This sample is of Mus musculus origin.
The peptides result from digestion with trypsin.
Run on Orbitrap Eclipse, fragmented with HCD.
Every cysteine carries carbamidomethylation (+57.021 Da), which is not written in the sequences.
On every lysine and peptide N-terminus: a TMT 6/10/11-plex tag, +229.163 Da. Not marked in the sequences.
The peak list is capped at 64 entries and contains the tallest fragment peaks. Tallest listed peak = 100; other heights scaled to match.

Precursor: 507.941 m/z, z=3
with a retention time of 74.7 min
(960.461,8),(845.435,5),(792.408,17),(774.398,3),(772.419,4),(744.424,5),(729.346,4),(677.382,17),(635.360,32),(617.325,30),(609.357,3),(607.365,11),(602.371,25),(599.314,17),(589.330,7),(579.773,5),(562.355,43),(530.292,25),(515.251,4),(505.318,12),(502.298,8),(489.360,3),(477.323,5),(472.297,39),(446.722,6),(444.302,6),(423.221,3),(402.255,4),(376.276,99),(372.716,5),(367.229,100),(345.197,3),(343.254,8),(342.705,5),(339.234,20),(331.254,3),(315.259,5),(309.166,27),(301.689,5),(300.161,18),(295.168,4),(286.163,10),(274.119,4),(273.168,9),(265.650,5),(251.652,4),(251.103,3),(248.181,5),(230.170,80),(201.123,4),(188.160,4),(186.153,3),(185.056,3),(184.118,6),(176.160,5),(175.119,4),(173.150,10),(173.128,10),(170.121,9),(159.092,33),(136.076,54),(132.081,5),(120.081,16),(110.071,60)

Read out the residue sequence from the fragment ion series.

The 3+ precursor at m/z 507.941 corresponds to a neutral mass of 1520.801 Da.

Reading from the C-terminal end, the y series starts at water plus a proton (19.018):
y1 376.276: +357.258 = K(+229.16)
y2 562.355: +186.079 = W
y3 677.382: +115.027 = D
y4 792.408: +115.026 = D
From the end of the y ladder to the whole peptide (MH+): 729.40 = a gap, left open

b ions: N-terminus first, starting mass one proton (1.007):
b1 367.229: +366.222 = H with the terminal +229.16
b2 530.292: +163.063 = Y
b3 617.325: +87.033 = S
b5 845.435: +228.110 = a gap that could be D + L/I, or E + V, or M + P
b6 960.461: +115.026 = D
MH+ - H2O - last b ion: 543.34 = a gap that could be K(+229.16) + W

Joining the ladders at b 617.325 and y 792.408: 113.08 = L/I

Match: HYSLDDWK, calculated mass 1520.803 Da. The steps do not tell L from I, so the letters chosen there are not shown by the ladders.

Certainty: 0.99
Marked peaks:
367.229 → b1+
376.276 → y1+
230.170 → whole tag
110.071 → Imm-H
136.076 → Imm-Y
562.355 → y2+
159.092 → Imm-W
617.325 → b3+
309.166 → b3++
530.292 → b2+
339.234 → a1+
300.161 → b3-H2O++
677.382 → y3+
599.314 → b3-H2O+
792.408 → y4+
173.128 → internal SL-CO
273.168 → y2-NH3++
502.298 → a2+
960.461 → b6+
589.330 → a3+
184.118 → b1++
265.650 → b2++
845.435 → b5+
201.123 → internal SL
774.398 → y4-H2O+
251.103 → internal YS
423.221 → b5++